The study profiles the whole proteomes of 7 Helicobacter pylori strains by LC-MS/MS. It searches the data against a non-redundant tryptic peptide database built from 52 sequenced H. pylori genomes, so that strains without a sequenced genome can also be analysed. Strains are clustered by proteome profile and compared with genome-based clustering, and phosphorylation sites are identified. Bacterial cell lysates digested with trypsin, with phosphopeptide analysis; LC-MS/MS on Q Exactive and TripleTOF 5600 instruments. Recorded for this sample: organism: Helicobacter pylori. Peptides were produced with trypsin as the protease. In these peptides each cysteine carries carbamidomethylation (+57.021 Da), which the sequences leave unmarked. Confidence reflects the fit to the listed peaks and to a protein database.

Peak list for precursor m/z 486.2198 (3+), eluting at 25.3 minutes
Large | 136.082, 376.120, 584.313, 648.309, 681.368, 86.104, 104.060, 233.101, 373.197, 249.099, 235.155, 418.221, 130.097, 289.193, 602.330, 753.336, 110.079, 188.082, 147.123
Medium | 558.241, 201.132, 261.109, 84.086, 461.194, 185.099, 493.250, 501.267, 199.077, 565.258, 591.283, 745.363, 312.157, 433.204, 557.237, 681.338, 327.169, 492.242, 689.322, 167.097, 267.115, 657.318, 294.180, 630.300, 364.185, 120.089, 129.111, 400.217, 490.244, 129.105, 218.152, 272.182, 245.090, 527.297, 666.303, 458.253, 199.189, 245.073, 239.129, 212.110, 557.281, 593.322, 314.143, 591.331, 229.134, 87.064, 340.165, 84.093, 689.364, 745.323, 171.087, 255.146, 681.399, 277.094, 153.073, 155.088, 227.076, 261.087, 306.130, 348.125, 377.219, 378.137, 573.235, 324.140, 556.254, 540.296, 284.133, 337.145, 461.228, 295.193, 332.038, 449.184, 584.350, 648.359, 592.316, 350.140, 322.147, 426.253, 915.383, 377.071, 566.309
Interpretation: MEDLNTSTM[Oxidation]EAAK
Match confidence: 90%
Molecular formula: C57H97N15O25S2 | Monoisotopic mass: 1455.6221 Da | Precursor error: +10.6 ppm | Intensity explained: 6% | Protein match: Large ribosomal subunit protein uL11 (rplK, P66052) | Species: Helicobacter pylori | Measured neutral mass: 1455.638 Da | Residues whose order the peaks leave open: M1-E2, D3-T6, E10-K13
Fragment ions:
418.22: y4
753.34: y7
565.26: y5
400.22: y4-H2O
666.30: y6
261.09: b2